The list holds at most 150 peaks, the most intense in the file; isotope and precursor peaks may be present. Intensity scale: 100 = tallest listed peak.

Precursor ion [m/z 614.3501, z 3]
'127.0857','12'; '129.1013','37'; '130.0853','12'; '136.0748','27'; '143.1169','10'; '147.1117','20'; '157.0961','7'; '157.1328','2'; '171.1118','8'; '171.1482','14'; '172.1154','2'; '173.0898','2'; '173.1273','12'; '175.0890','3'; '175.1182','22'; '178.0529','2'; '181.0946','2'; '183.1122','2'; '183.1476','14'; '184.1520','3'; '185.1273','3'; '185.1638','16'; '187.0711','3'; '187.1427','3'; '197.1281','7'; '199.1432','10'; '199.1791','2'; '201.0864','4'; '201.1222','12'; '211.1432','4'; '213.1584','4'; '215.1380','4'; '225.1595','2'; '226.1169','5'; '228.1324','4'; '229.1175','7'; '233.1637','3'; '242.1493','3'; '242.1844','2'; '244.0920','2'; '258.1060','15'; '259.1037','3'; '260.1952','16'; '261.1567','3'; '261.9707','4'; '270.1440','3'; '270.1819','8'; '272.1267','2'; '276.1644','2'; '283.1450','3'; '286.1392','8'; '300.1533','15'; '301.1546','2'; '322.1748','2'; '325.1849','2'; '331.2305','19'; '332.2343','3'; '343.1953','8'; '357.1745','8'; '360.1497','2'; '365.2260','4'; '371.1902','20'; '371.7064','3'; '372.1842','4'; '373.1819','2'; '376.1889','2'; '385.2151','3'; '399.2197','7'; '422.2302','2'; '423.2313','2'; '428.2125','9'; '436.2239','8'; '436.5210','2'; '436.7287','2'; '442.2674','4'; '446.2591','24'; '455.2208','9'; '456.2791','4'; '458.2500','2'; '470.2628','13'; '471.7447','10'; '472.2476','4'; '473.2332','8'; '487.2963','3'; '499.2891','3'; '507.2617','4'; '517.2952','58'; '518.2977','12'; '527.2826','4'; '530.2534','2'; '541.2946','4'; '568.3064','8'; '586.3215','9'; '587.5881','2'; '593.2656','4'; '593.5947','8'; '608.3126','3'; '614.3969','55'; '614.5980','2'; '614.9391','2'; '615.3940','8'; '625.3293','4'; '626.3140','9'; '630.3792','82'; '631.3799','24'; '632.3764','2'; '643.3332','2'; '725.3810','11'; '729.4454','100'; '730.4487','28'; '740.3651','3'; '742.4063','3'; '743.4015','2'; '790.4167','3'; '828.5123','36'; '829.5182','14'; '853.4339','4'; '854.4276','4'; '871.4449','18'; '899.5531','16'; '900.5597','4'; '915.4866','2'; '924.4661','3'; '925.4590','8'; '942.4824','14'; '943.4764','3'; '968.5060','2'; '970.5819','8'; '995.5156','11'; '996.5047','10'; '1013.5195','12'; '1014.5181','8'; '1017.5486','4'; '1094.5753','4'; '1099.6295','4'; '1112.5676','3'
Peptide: LSGNTIGVEAAVVIADALK
How sure: confident
Close rivals: none
Molecular formula: C81H141N21O27 | Mass error: -1.1 ppm | From protein: Ran-GTPase activating protein 1 C-terminal domain-containing protein (TRIADDRAFT_56415, B3RY26) | Measured neutral mass: 1840.028 Da
Labelled peaks:
y_7 729.45
y_6 630.38
y_5 517.30
y_1-H2O 129.10
y_8 828.51
y_7 iso1 730.45
y_6 iso1 631.38
y_4 446.26
y_1 147.11
internal-VEAA 371.19
y_3 331.23
b_9 871.44
y_2 260.20
y_9 899.55
internal-VI-CO 185.16
internal-VEA 300.15
internal-ADA 258.11
internal-VV-CO 171.15
b_10 942.48
y_8 iso1 829.52
a_2 173.13
b_2 201.12
y_5 iso1 518.30
y_1-NH3 130.09
b_11 1013.52
b_8-NH3 725.38
b_11-H2O 995.52
internal-IG-CO 143.12
internal-VV 199.14
b_5-H2O 455.22
b_6 586.32
b_7-NH3 626.31
b_11 iso1 1014.52
internal-GVE 286.14
internal-IGV 270.18
internal-IG 171.11
b_5 473.23
b_10-NH3 925.46
b_6-H2O 568.31
internal-GVEA 357.17
y_10 970.58
internal-GV 157.10
internal-VE 229.12
internal-IGVE 399.22
internal-TI-H2O 197.13
b_4 372.18
internal-VI 213.16
y_11 1099.63
y_9 iso1 900.56
b_7-H2O 625.33
internal-TI 215.14
b_9-NH3 854.43
y_7^2+ 365.23
b_12-H2O 1094.58
b_9-H2O 853.43
internal-EA 201.09
y_3 iso1 332.23
internal-AD 187.07
b_8 742.41
internal-IA 185.13
internal-AAV 242.15
b_10-H2O 924.47
y_5-H2O 499.29
internal-TI-CO 187.14
internal-SGN 259.10
internal-IG iso1 172.12
b_7 643.33
internal-IA-CO 157.13
b_2-H2O 183.11
internal-EA-CO 173.09
internal-VEA iso1 301.15
internal-SGNT 360.15
y_2-H2O 242.18

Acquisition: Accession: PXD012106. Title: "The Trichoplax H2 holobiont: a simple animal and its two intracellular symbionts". Sample organism: Trichoplax sp. H2. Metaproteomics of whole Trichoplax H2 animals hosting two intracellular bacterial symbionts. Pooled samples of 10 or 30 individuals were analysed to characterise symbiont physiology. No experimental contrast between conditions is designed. Conditions of this sample: material: whole animals. Digestion: trypsin. The peptide ions were fragmented by HCD; the mass spectrometer was Q Exactive.